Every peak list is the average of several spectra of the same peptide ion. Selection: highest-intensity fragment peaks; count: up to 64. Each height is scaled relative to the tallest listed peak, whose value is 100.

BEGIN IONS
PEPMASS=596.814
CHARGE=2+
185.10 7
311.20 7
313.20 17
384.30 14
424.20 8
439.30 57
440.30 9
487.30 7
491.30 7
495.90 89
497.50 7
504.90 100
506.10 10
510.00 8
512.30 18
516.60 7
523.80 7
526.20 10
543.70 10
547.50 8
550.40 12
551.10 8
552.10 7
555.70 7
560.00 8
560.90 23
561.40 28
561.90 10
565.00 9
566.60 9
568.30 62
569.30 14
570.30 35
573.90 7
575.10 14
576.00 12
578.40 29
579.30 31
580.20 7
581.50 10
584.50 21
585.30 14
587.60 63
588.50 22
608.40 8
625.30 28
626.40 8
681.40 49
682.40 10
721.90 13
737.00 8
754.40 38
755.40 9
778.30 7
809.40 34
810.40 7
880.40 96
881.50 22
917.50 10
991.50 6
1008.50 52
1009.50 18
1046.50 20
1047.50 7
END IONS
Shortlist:
1. AIQAQIEYEK [0.99]
PTMs: none; Calculated monoisotopic mass: 1191.6136 Da; From protein: Tetratricopeptide repeat protein 1 (tpr1, O42668); Position in protein: 856-865; Order taken from the database: none
Peak identities: y8²⁺ at 504.90, y7 at 880.40, prec-H2O²⁺ at 587.60, y4 at 568.30, y3 at 439.30, y8 at 1008.50, y5 at 681.40, b7 at 754.40, y6 at 809.40, y9²⁺ at 561.40, b6 at 625.30, y7 iso1 at 881.50, b9 at 1046.50, b5 at 512.30, y8 iso1 at 1009.50, b3 at 313.20, y4 iso1 at 569.30, b4 at 384.30, y5 iso1 at 682.40, b8 at 917.50, b7 iso1 at 755.40, y3 iso1 at 440.30, b6-NH3 at 608.40, b6 iso1 at 626.40, y6 iso1 at 810.40, b2 at 185.10, b9 iso1 at 1047.50, y8-NH3 at 991.50

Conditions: Taxonomy: Schizosaccharomyces pombe. Frag. method: CID. Expect fragment mass errors of up to 0.5 m/z.